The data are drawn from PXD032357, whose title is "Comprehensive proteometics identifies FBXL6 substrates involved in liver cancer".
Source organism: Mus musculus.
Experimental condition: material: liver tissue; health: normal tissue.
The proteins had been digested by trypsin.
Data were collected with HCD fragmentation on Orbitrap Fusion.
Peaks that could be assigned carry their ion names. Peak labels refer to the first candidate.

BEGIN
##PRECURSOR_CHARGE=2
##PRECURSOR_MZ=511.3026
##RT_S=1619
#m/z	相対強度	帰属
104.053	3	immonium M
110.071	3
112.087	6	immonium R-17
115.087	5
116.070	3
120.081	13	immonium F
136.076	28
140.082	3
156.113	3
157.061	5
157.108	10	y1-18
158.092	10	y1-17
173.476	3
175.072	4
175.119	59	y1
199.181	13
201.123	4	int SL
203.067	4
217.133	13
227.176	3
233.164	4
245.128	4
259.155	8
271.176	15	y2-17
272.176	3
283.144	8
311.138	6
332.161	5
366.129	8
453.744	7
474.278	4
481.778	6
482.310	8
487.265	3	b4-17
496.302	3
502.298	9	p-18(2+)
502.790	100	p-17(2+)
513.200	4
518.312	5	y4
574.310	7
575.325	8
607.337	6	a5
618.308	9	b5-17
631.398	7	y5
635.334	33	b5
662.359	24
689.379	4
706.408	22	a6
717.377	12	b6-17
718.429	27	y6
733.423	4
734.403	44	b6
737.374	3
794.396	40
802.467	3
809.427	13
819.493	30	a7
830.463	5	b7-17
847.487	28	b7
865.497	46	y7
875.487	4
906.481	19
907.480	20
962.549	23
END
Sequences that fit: {"RFSLMVLR": "99%"}
Calculated monoisotopic mass: 1020.5903 Da
Precursor error: +0.4 ppm
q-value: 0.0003
Source protein: Cytochrome P450 2C70 (Cyp2c70, Q91W64)
Location: 125-132
Species: Mus musculus
Residues the ladder does not order: none